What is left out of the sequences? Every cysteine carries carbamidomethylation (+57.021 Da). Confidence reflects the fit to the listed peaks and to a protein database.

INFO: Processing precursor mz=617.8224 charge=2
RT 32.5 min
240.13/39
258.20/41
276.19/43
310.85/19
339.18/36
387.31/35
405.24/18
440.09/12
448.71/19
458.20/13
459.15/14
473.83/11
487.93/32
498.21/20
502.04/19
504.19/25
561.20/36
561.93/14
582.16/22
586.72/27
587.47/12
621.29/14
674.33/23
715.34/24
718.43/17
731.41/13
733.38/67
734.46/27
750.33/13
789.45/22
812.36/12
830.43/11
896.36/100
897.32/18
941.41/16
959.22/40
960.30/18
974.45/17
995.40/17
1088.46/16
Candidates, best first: {"(pyro)-QQVYKTVEEK": "almost certain"}
Calculated monoisotopic mass: 1233.6241 Da
Precursor error: +5.0 ppm
Share of listed intensity explained: 60%
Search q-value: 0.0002
Source protein: Trifunctional enzyme subunit alpha, mitochondrial (Hadha, Q8BMS1)
Residues whose order the peaks leave open: Q1-Q2, K5-T6
Assignments:
ion	m/z
y7	896.36
y6	733.38
y2	276.19
b8	959.22
b2	240.13
b3	339.18
y6 M+1	734.46
y4	504.19
y6-H2O	715.34
y8²⁺	498.21
b4	502.04
y7²⁺	448.71
y7 M+1	897.32
y3	405.24
b8 M+1	960.30
y8	995.40
b9	1088.46
b8-H2O	941.41
b6	731.41
b7-H2O	812.36
b7	830.43

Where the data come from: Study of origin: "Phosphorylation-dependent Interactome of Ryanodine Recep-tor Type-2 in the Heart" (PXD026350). Sampled organism(s): Mus musculus. Sample conditions: material: heart ventricle lysate. The proteins had been digested by trypsin. Spectra from LTQ Orbitrap Discovery, fragmentation method CID. Low-resolution MS/MS; allow 0.5 m/z on fragment masses.